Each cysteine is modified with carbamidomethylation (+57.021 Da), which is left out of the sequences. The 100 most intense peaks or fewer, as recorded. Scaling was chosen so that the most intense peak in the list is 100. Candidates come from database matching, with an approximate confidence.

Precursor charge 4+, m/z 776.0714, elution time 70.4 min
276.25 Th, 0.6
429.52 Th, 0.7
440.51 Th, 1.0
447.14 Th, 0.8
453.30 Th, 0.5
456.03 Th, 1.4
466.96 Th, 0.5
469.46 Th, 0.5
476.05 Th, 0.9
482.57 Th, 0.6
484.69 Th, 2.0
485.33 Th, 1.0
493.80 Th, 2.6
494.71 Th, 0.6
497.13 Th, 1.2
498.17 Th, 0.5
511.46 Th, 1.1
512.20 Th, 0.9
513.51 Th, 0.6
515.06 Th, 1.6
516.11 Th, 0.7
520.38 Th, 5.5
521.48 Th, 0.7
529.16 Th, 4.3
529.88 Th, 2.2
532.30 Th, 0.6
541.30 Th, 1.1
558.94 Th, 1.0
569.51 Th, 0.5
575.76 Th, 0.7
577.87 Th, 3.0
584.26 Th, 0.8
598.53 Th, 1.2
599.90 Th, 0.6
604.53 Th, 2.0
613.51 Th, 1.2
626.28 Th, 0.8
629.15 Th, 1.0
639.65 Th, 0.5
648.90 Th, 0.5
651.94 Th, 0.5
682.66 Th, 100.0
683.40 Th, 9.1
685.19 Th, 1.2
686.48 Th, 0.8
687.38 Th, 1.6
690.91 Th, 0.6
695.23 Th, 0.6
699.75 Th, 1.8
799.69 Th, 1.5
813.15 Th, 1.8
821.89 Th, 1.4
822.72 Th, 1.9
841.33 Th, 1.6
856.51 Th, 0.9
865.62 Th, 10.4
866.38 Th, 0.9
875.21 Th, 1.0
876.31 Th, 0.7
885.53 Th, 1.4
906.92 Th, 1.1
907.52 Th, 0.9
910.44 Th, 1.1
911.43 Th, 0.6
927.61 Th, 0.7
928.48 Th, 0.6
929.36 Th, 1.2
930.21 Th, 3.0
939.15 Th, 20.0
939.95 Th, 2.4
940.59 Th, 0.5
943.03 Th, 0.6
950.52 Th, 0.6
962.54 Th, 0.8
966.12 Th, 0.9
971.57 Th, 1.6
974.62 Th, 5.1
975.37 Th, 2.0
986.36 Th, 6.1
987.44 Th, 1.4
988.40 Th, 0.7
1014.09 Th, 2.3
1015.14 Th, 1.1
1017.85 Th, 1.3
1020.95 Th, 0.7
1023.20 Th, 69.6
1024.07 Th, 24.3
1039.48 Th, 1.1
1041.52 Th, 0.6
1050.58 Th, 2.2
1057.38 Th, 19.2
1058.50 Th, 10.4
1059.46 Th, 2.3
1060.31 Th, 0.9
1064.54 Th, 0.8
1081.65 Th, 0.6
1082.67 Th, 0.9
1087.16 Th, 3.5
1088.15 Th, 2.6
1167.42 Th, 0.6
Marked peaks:
ion	m/z
b9^2	493.80
b10^2	529.16
b11^2	577.87
y18^3	682.66
y15^2	865.62
y16^2	939.15
y17^2	974.62
b9	986.36
b9 M+1	987.44
y18-18^2	1014.09
y18^2	1023.20
b10	1057.38
y20^2	1087.16
Shortlist:
1. DAHEMESEGAPAFSEDTTDSDIHHSEEK (confidence 0.90)
Modified residues: none; Formula: C126H185N35O55S; Precursor error: +2.9 ppm; Explained intensity: 64%; Bond coverage: 6 of 27; Protein's organism: Bdellovibrio bacteriovorus; Residues the ladder does not order: D1-E8, S14-K28

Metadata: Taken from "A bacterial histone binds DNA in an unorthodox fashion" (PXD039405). Experimental condition: organism: Bdellovibrio bacteriovorus; material: cells; extract: sucrose gradient top fraction (soluble cytosolic proteins); method: LTQ Orbitrap Velos, CID, 120 min stepped gradient. For digestion, trypsin was used. The method of fragmentation was CID. The fragment scans are low resolution (about ±0.5 m/z).